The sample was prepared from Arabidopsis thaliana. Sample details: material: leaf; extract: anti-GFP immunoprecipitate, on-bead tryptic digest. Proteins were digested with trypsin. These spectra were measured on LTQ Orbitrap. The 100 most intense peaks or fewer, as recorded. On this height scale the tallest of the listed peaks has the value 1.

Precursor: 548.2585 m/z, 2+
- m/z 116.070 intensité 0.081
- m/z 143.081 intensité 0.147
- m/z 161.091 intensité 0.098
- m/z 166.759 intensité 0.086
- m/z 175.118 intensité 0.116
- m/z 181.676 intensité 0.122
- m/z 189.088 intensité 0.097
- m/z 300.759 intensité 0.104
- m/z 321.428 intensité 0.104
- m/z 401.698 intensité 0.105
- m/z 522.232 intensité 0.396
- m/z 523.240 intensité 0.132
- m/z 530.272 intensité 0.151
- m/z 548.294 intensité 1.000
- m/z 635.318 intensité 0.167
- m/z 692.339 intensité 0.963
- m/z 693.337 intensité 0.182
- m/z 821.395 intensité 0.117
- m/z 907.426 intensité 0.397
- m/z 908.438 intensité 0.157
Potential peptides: {"STSQGIMTDR": "99%"}
Modified residues: none
Elemental formula: C42H74N14O18S
Calculated mass: 1094.5026 Da
Share of listed intensity explained: 60%
Backbone bonds with an ion: 5 of 9
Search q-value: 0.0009
Protein match: Small ribosomal subunit protein uS8c (rps8, P56801)
Order not fixed by the main ion series: S1-T2, S3-Q4, M7-D9
Marked peaks:
y(1) 175.118
y(4) 522.232
y(5) 635.318
y(6) 692.339
y(8) 907.426
b(2) 189.088
y(7)-H2O++ 401.698
a(2) 161.091
y(4) 13C 523.240
y(6) 13C 693.337
y(8) 13C 908.438